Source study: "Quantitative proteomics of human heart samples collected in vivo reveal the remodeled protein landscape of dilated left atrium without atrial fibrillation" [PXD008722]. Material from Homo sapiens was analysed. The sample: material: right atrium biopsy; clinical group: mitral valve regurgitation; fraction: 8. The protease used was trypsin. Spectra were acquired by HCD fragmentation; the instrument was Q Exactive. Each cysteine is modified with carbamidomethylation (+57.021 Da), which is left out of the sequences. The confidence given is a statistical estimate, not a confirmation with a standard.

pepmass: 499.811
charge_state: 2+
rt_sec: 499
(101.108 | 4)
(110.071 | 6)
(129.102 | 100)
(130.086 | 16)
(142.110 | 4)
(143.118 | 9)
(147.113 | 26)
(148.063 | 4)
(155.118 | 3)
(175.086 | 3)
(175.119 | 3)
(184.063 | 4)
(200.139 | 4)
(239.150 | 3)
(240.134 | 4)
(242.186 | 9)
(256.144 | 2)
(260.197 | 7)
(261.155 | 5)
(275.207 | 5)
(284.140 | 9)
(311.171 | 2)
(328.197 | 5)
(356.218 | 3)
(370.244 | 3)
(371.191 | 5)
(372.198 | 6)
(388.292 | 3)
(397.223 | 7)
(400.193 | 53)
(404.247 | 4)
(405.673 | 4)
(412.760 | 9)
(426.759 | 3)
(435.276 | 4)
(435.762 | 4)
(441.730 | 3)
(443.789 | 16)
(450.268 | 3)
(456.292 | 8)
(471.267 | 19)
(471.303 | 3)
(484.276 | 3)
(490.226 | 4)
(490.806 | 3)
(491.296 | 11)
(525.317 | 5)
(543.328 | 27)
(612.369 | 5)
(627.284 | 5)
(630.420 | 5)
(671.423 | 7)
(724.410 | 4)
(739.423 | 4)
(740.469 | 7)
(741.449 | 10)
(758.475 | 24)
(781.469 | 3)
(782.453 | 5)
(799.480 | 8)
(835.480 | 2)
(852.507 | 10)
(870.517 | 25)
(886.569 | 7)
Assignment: KAQKPWLK, firm
Formula: C48H79N13O10
Intensity explained: 52%
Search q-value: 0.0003
Assigned peaks:
| m/z | ion |
|---|---|
| 101.108 | a1 |
| 129.102 | y1-H2O |
| 130.086 | y1-NH3 |
| 147.113 | y1 |
| 200.139 | b2 |
| 242.186 | y2-H2O |
| 260.197 | y2 |
| 311.171 | b3-NH3 |
| 328.197 | b3 |
| 397.223 | PWL internal |
| 426.759 | b7++ |
| 435.762 | y7++ |
| 456.292 | b4 |
| 490.806 | parent-H2O++ |
| 491.296 | parent-NH3++ |
| 525.317 | y4-H2O |
| 543.328 | y4 |
| 671.423 | y5 |
| 739.423 | b6 |
| 782.453 | y6-NH3 |
| 799.480 | y6 |
| 835.480 | b7-NH3 |
| 852.507 | b7 |
| 870.517 | y7 |